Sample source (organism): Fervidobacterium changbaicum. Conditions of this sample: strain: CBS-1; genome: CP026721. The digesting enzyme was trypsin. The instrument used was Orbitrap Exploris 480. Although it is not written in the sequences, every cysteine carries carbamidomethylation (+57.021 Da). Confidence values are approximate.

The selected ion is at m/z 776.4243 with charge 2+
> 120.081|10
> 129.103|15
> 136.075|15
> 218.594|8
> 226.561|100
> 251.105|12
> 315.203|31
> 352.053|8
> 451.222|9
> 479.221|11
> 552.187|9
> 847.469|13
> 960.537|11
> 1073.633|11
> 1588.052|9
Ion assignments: y3 +PAK at 315.203 | y8 at 847.469 | y9 +L at 960.537 | y10 +I at 1073.633 | b2 +YS at 251.105 | b4 +VE at 479.221 | y1-H2O at 129.103 | a4 at 451.222 | immonium F at 120.081 | immonium Y at 136.075
Top candidate: YSVEILFSQGLPAK - 0.90
Modifications: none; Elemental formula: C73H114N16O21; Precursor error: -0.3 ppm; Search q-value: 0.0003; Observed mass: 1550.834 Da